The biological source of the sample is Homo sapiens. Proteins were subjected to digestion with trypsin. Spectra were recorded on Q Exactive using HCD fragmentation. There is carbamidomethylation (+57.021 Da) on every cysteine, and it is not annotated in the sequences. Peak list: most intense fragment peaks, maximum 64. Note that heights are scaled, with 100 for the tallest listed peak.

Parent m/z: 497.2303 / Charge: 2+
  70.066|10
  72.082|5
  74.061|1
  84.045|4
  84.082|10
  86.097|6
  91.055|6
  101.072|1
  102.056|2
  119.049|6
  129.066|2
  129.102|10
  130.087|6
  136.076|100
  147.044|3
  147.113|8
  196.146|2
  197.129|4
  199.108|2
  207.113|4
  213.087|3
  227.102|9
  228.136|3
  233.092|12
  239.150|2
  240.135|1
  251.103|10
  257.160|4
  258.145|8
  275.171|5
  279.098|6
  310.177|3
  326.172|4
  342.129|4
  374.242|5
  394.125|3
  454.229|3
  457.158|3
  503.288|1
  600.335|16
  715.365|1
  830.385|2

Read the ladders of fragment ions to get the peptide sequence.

The precursor appears at m/z 497.2303 with charge 2+; its neutral mass is 992.446 Da.

y series, read from the C-terminus, starting from water plus a proton (19.018):
y1 147.113: +128.095 = K
y2 275.171: +128.058 = Q
y3 374.242: +99.071 = V
y4 503.288: +129.046 = E
y5 600.335: +97.047 = P
y6 715.365: +115.030 = D
y7 830.385: +115.020 = D
The gap from the last y ion to the whole peptide (MH+) is 163.07, which corresponds to Y

Beginning at a proton (1.007), read the b ions from the N-terminus:
b2 279.098: +278.091 = possibly D + Y, or F + M, or M + M(+15.99) (order not shown)
b3 394.125: +115.027 = D

matched_peptide = YDDPEVQK; calculated_mass = 992.445 Da.

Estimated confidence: 0.99
Fragment ions: imm. P at 70.066; imm. V at 72.082; imm. E-H2O at 84.045; imm. K-NH3 at 84.082; imm. Q at 101.072; imm. E at 102.056; y1-H2O at 129.102; y1-NH3 at 130.087; imm. Y at 136.076; y1 at 147.113; internal PE-CO at 199.108; internal DP at 213.087; internal PE at 227.102; internal VQ at 228.136; a2 at 251.103; y2-H2O at 257.160; y2-NH3 at 258.145; y2 at 275.171; b2 at 279.098; internal PEV at 326.172; internal DPE at 342.129; y3 at 374.242; b3 at 394.125; internal PEVQ at 454.229; internal DDPE at 457.158; y4 at 503.288; y5 at 600.335; y6 at 715.365; y7 at 830.385